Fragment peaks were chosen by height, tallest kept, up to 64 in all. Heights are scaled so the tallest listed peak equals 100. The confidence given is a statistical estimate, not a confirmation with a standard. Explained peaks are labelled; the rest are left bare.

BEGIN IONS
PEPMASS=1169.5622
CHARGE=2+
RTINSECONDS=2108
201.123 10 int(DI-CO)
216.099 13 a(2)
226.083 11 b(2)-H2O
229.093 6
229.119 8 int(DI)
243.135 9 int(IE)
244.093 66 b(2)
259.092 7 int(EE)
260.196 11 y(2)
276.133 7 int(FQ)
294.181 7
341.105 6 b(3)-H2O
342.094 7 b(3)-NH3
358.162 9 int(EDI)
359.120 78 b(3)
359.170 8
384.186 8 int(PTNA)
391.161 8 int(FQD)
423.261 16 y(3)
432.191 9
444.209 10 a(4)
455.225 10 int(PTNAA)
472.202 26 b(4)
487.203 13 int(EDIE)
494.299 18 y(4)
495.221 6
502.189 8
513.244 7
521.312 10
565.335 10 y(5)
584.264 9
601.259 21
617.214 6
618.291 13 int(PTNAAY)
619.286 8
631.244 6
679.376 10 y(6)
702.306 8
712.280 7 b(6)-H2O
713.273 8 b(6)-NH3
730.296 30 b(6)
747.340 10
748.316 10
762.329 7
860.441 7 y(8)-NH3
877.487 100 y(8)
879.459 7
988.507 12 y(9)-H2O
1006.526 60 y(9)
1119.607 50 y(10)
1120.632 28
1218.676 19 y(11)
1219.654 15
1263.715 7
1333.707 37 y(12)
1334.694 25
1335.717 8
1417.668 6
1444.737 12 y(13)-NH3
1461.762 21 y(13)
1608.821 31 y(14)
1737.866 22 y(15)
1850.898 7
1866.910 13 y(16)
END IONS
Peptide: NEDIEEFQDVIEPTNAAYIK, high
Elemental formula: C103H156N24O38
Monoisotopic mass: 2337.1012 Da
Precursor mass error: +3.7 ppm
Bonds covered: 16 of 19
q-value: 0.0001
Order taken from the database: N1-E2, P13-T14, I19-K20

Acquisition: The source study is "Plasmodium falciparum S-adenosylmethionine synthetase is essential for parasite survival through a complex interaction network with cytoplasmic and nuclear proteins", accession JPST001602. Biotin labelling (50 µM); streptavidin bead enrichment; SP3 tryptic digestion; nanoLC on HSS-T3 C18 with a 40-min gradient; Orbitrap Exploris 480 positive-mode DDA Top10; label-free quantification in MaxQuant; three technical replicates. For digestion, trypsin was used. Fragmentation technique: HCD.